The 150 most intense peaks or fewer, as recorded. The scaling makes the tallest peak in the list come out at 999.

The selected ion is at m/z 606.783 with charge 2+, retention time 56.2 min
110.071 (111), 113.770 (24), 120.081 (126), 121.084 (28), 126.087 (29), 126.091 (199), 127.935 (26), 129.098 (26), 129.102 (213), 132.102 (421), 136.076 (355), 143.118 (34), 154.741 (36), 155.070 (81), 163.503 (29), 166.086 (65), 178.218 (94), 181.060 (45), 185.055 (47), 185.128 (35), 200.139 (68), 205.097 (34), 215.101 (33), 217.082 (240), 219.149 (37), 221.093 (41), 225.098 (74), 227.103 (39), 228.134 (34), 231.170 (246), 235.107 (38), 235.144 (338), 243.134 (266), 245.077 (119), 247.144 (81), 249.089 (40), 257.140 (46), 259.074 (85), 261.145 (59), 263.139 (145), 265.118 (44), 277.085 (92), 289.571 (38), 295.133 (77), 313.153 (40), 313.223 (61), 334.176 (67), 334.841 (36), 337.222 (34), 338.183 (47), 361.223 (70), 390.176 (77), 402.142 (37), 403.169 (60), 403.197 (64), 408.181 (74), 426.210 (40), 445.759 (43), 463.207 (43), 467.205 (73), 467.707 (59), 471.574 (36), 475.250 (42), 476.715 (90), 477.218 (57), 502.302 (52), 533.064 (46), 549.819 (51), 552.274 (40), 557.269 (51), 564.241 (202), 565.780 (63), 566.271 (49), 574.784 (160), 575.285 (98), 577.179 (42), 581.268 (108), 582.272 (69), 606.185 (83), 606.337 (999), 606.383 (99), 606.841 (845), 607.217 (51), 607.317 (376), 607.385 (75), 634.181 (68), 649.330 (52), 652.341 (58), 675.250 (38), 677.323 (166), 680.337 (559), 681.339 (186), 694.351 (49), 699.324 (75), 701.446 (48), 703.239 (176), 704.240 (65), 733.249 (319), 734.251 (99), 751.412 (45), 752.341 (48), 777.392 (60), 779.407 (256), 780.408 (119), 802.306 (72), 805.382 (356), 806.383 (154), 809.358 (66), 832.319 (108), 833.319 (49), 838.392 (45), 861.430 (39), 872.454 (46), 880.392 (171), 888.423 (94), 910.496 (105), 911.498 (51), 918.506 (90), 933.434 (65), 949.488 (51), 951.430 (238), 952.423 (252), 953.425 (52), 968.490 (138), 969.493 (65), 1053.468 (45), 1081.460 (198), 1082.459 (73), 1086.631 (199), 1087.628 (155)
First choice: DEYRIQM[Oxidation]EL 0.99
Intensity explained: 27%
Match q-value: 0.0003
Protein: Autophagy-related protein 2 homolog B (ATG2B, Q96BY7)
Position in protein: 362-370
Measured neutral mass: 1211.551 Da
Stretches of unproven order: D1-E2, Y3-R4
Peak annotations:
132.102,y1
261.145,y2
408.181,y3
649.330,y5
968.490,y7
245.077,b2
564.241,b4
677.323,b5
805.382,b6
403.197,b6(2+)
952.423,b7
476.715,b7(2+)
1081.460,b8
243.134,y2-18
390.176,y3-18
888.423,b7-64
217.082,a2
777.392,a6
1053.468,a8
574.784,prec-64(2+)
136.076,Y immonium
477.218,b7(2+) M+1
575.285,prec-64(2+) M+1
806.383,b6 M+1
953.425,b7 M+1
969.493,y7 M+1
1082.459,b8 M+1
Likely also present: VYAAGSQFHSF, 2+, precursor 607.29. Ions: y1 166.086, b2 263.139, b3 334.176, y6 752.341, y7 809.358, y8 880.392, y9 951.430

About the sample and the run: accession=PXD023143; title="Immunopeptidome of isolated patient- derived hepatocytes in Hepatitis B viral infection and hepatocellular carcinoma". This one is from Homo sapiens. Sample details: extract: HLA-I bound peptides (immunoprecipitation). Prep note: protease digestion skipped. Acquisition details: instrument Orbitrap Fusion Lumos, fragmentation HCD.